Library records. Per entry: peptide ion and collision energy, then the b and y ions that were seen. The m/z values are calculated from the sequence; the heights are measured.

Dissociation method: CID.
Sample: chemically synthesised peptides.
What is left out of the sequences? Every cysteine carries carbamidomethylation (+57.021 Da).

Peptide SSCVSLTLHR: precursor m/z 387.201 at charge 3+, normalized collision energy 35
175.071	21	b2
175.119	21	y1
213.135	3	y3++
263.658	5	y4++
312.178	8	y2
320.200	4	y5++
335.102	3	b3
363.716	15	y6++
413.251	25	y7++
425.262	8	y3
434.170	2	b4
493.242	100	b9++
493.266	100	y8++
521.202	1	b5
526.310	9	y4
634.286	1	b6
639.394	2	y5
726.426	5	y6
735.334	1	b7
825.494	1	y7

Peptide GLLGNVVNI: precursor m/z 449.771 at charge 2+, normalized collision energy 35
132.102	18	y1
171.113	9	b2
246.145	100	y2
284.197	12	b3
341.218	5	b4
345.213	70	y3
444.282	6	y4
455.261	12	b5
554.330	56	b6
558.325	6	y5
615.346	23	y6
653.398	42	b7
728.430	19	y7
767.441	52	b8

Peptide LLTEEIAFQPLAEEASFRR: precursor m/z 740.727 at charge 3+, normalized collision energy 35
227.175	4	b2
318.682	1	y5++
328.223	2	b3
383.204	1	y6++
457.266	1	b4
483.244	1	y8++
539.786	1	y9++
586.308	7	b5
588.312	10	y10++
652.341	21	y11++
699.392	11	b6
725.875	64	y12++
761.394	71	y13++
770.429	6	b7
817.936	49	y14++
882.457	40	y15++
917.498	3	b8
946.979	28	y16++
997.503	100	y17++
1045.556	1	b9
1054.045	3	y18++
1255.693	1	b11

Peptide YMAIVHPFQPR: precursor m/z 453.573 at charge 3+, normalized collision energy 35
175.119	1	y1
272.172	1	y2
274.153	1	y4++
295.111	9	b2
322.679	4	y5++
358.183	1	b6++
366.148	2	b3
391.209	2	y6++
400.230	1	y3
406.710	1	b7++
440.743	5	y7++
479.232	1	b4
480.244	1	b8++
497.285	7	y8++
532.804	100	y9++
544.273	1	b9++
547.299	1	y4
578.301	1	b5
598.324	11	y10++
644.352	3	y5
715.360	1	b6
781.410	1	y6
812.412	1	b7
880.479	1	y7

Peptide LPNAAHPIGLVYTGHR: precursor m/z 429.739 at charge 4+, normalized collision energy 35
156.593	1	y2++
157.421	1	y4+++
175.119	1	y1
185.103	1	y3++
211.144	5	b2
211.775	2	y5+++
235.627	7	y4++
282.492	1	y7+++
301.500	1	y8+++
302.664	3	b6++
312.178	3	y2
317.159	9	y5++
339.194	1	y9+++
351.190	2	b7++
366.693	2	y6++
369.199	15	y3
371.545	27	y10+++
396.224	1	b4
407.732	3	b8++
417.232	1	y11+++
423.235	1	y7++
436.243	3	b9++
440.911	2	y12+++
451.746	5	y8++
464.590	2	y13+++
467.261	1	b5
470.247	16	y4
492.785	7	b10++
502.604	29	y14+++
514.612	1	b15+++
534.955	100	y15+++
542.319	26	b11++
556.814	10	y10++
604.320	9	b6
623.851	8	b12++
625.344	3	y11++
633.310	8	y5
660.862	2	y12++
696.381	2	y13++
701.373	1	b7
732.379	1	y6
753.402	1	y14++
814.457	1	b8
845.463	1	y7
871.478	1	b9
902.484	2	y8
984.562	1	b10
1015.568	1	y9
1083.631	1	b11
1112.621	1	y10

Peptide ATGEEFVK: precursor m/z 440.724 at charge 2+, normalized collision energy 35
147.113	5	y1
173.092	24	b2
230.114	1	b3
246.181	2	y2
354.682	2	y6++
359.156	2	b4
393.250	2	y3
405.206	18	y7++
488.199	1	b5
522.292	6	y4
635.267	1	b6
651.335	3	y5
708.356	100	y6
734.336	8	b7
809.404	4	y7

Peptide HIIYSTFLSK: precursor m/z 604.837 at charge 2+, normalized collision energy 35
234.145	3	y2
251.150	25	b2
347.229	2	y3
358.192	1	b6++
364.234	5	b3
423.224	1	y7++
488.269	1	b8++
494.297	2	y4
527.298	2	b4
531.785	1	b9++
536.308	1	y9++
614.330	1	b5
682.377	5	y6
715.377	1	b6
845.440	24	y7
862.446	3	b7
958.524	100	y8
975.530	5	b8
1062.562	3	b9
1071.609	13	y9

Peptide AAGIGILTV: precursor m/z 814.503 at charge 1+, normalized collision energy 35
313.187	5	b4
332.218	2	y3
370.208	14	b5
445.302	3	y4
483.293	95	b6
502.324	10	y5
596.377	100	b7
615.408	11	y6
672.429	34	y7
697.424	85	b8
743.466	1	y8

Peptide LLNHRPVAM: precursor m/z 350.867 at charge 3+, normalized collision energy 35
150.058	12	y1
221.095	3	y2
227.175	2	b2
287.163	1	y5++
320.164	1	y3
366.219	1	b6++
412.713	7	y7++
415.753	13	b7++
417.217	1	y4
451.272	100	b8++
469.255	6	y8++
478.277	1	b4
573.318	1	y5
634.378	1	b5
710.377	1	y6
731.431	1	b6

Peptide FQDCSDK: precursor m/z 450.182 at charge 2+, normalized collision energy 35
147.113	2	y1
255.105	1	y4++
262.140	1	y2
276.134	30	b2
312.618	1	y5++
349.172	3	y3
376.648	4	y6++
391.161	5	b3
509.202	10	y4
551.192	1	b4
624.229	100	y5
638.224	1	b5
752.288	11	y6
753.251	7	b6

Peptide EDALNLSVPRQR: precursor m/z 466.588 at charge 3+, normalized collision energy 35
175.119	1	y1
230.143	1	y3++
245.077	1	b2
278.669	14	y4++
303.178	1	y2
316.114	1	b3
328.204	33	y5++
371.720	47	y6++
428.262	100	y7++
485.283	81	y8++
541.825	20	y9++
543.241	1	b5
548.293	1	b10++
556.331	1	y4
577.344	7	y10++
612.323	1	b11++
634.857	2	y11++
656.325	1	b6
742.432	1	y6
743.357	1	b7
842.425	1	b8

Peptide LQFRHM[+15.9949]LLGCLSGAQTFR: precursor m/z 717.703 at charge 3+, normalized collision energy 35
212.121	1	y3++
242.150	6	b2
273.163	1	b4++
276.150	4	y4++
322.187	4	y2
340.180	1	y6++
383.696	4	y7++
389.218	1	b3
415.211	22	b6++
423.235	10	y3
440.238	12	y8++
471.753	49	b7++
520.253	13	y9++
528.295	50	b8++
545.319	12	b4
551.294	19	y4
556.805	31	b9++
605.306	28	y11++
622.331	14	y5
636.821	30	b10++
679.352	72	y6
682.378	44	b5
693.363	68	b11++
735.366	9	y13++
736.879	6	b12++
765.389	10	b13++
766.384	100	y7
800.908	6	b14++
829.414	6	b6
879.468	32	y8
915.461	9	b16++
942.498	11	b7
988.995	3	b17++
1019.509	5	y17++
1039.499	15	y9
1055.582	7	b8
1096.520	47	y10
1112.603	3	b9
1209.604	9	y11
1272.634	1	b10
1322.688	1	y12

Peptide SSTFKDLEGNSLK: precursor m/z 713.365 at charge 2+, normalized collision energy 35
260.197	3	y2
276.119	7	b3
324.172	1	y6++
347.229	6	y3
390.200	1	b7++
423.187	3	b4
438.227	1	y8++
461.272	3	y4
483.232	2	b9++
502.275	14	y9++
518.293	41	y5
540.254	2	b10++
551.282	4	b5
575.809	15	y10++
583.770	3	b11++
626.333	42	y11++
640.312	1	b12++
647.336	21	y6
666.309	19	b6
669.849	9	y12++
760.420	36	y7
779.393	11	b7
875.447	100	y8
908.436	22	b8
965.457	2	b9
1003.542	41	y9
1079.500	5	b10
1150.610	17	y10
1166.532	6	b11
1251.658	4	y11
1279.616	9	b12
1338.690	1	y12